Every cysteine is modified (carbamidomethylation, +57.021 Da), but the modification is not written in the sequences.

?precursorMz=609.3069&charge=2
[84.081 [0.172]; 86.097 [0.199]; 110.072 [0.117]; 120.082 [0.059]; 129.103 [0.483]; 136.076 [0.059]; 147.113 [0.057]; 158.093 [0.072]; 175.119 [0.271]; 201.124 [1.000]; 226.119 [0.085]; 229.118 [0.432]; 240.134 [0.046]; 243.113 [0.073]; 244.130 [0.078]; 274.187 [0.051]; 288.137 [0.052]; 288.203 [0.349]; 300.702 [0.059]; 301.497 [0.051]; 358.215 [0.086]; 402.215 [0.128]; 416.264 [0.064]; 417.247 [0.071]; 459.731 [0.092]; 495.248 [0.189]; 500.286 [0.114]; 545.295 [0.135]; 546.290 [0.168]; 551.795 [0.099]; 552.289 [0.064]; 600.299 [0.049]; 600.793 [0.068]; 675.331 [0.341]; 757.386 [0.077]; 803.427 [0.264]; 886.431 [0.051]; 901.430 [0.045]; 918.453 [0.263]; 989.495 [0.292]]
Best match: DLADKEEELR - 0.99
Molecular formula: C50H84N14O21
Bond coverage: 9 of 9
Protein: Chaperone protein ClpB (clpB, A0ABY6ILD4)
Species: Streptomyces peucetius
Order not shown by the fragments: none
Ions assigned:
mz,ion
175.119,y1 +R
288.203,y2 +L
417.247,y3 +E
546.290,y4 +E
675.331,y5 +E
803.427,y6 +K
402.215,y6^2+
918.453,y7 +D
459.731,y7^2+
989.495,y8 +A
495.248,y8^2+
551.795,y9^2+ +L
229.118,b2 +DL
158.093,y1-NH3
901.430,y7-NH3
201.124,a2
600.299,parent-H2O^2+
600.793,parent-NH3^2+
244.130,int(DK)
84.081,K-NH3 immonium
86.097,L/I immonium

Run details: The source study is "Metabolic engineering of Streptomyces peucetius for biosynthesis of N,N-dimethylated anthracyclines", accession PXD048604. The sample material stems from Streptomyces peucetius subsp. caesius. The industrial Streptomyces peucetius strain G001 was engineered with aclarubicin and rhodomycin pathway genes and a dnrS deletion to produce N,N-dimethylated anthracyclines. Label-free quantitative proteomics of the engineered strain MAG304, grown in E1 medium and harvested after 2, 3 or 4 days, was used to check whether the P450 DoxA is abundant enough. The digesting enzyme was trypsin. These are HCD spectra acquired on Q Exactive HF.